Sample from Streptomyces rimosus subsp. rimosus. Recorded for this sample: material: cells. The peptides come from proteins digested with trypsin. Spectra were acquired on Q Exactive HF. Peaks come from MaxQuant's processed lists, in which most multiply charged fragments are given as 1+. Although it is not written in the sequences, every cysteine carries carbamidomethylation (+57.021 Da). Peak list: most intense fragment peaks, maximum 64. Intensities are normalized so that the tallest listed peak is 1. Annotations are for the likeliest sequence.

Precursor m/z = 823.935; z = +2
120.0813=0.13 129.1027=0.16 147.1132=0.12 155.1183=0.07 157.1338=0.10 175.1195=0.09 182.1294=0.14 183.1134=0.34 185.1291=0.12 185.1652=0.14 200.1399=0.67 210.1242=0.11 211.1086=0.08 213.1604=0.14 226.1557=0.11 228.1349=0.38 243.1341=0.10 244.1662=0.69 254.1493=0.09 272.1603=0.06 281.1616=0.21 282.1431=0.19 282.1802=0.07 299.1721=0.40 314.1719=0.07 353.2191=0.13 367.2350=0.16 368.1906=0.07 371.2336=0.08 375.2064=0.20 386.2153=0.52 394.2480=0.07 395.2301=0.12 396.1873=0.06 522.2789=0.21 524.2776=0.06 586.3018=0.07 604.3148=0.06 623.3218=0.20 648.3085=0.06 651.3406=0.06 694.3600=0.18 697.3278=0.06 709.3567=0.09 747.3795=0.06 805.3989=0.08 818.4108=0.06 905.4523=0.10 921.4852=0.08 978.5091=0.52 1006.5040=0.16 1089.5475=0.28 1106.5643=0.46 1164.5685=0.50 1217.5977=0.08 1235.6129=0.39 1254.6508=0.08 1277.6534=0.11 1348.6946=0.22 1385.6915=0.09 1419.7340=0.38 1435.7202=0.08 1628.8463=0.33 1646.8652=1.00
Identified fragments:
147.1132 y1
244.1662 y2
375.2064 y3
522.2789 y4
623.3218 y5
694.3600 y6
921.4852 y8
978.5091 y9
1106.5643 y10
1235.6129 y11
1348.6946 y12
1419.7340 y13
228.1349 b2
299.1721 b3
129.1027 y1-H2O
226.1557 y2-H2O
805.3989 y7-NH3
1089.5475 y10-NH3
1217.5977 y11-H2O
210.1242 b2-H2O
211.1086 b2-NH3
281.1616 b3-H2O
282.1431 b3-NH3
394.2480 b4-H2O
395.2301 b4-NH3
524.2776 b5-NH3
709.3567 b7-NH3
1254.6508 b12-H2O
1385.6915 b13-H2O
200.1399 a2
1646.8652 precursor
157.1338 internal-AL-CO
185.1291 internal-AL
243.1341 internal-LE
314.1719 internal-ALE
120.0813 immonium F
Matches:
  QVALEQGVQATFMPK - 99%
Mods: none; Formula: C73H119N19O22S; Matched intensity: 69%; Bond coverage: 12 of 14; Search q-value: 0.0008; Source protein: Glutamine synthetase 2 (glnA2, A0ABY3Z964); Residues whose order the peaks leave open: Q1-V2, V8-Q9